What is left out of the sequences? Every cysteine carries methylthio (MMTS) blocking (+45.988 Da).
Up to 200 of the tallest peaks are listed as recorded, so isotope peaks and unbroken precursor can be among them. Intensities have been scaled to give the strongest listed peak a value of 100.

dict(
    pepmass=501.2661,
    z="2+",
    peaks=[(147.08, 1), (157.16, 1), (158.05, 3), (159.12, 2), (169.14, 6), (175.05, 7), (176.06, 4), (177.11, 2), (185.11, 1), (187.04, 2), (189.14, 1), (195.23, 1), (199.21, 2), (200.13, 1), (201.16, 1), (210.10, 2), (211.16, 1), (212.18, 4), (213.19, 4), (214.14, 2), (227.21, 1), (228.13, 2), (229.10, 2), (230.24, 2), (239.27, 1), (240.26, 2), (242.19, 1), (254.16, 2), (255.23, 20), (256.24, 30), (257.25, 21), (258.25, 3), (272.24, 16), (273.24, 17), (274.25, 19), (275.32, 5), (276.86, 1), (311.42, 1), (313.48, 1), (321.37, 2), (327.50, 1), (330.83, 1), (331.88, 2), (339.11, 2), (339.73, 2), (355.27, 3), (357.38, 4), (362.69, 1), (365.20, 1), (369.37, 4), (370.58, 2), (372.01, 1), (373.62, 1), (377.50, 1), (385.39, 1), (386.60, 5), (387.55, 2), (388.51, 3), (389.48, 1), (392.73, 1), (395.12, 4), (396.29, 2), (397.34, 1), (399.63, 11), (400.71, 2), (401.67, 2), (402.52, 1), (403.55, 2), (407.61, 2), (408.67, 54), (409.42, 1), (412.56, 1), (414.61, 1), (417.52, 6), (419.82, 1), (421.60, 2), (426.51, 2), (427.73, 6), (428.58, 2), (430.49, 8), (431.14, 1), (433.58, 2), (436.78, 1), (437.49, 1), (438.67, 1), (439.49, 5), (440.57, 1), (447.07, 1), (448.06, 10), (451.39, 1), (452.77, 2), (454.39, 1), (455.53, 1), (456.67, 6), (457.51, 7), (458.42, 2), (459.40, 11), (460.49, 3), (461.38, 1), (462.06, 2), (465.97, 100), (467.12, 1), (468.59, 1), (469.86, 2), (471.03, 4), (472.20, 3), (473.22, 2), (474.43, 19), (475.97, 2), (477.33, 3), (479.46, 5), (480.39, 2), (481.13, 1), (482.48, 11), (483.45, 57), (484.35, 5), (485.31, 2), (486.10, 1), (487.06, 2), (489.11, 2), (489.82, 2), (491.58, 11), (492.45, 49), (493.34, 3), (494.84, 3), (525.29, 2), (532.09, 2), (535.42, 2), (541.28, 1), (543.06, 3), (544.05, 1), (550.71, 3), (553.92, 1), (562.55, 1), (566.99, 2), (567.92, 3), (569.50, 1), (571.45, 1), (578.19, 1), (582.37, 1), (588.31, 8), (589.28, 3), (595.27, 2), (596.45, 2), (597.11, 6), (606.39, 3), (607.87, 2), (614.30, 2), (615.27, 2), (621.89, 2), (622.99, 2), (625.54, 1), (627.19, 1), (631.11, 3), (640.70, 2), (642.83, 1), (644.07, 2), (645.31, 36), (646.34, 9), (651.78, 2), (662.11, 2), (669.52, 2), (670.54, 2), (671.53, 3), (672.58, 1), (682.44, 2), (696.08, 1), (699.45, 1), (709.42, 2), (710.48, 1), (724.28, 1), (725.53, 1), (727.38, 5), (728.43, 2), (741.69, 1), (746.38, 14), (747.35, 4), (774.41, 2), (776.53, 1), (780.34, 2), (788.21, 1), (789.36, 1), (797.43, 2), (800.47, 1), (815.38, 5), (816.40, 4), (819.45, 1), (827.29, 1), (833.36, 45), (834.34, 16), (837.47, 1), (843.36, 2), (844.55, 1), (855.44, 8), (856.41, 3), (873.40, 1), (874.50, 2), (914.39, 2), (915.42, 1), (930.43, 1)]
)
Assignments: y4 (459.40), y5 (588.31), y6 (645.31), y7 (746.38), y8 (833.36), y9++ (465.97), b2 (169.14), b3 (256.24), b8 (727.38), b9 (855.44), y8-H2O (815.38), b6-H2O (525.29), a3 (228.13), precursor-H2O++ (492.45), y4 13C (460.49), y5 13C (589.28), y6 13C (646.34), y7 13C (747.35), y8 13C (834.34), b9 13C (856.41)
Possible identities:
  APSTGEAIQK	0.99
Formula: C42H72N12O16
Precursor error: -1.3 ppm
Intensity explained: 37%
Source protein: Charged multivesicular body protein 4b (BEMITA_LOCUS8936, A0A9P0F575)
Location: 16-25
Protein's organism: Bemisia tabaci
Observed mass: 1000.518 Da
Order not shown by the fragments: A7-I8

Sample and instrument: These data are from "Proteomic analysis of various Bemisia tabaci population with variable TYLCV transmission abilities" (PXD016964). Species: Bemisia tabaci. Digestion protease: trypsin. Data were collected on LTQ Orbitrap Velos. Expect fragment mass errors of up to 0.5 m/z.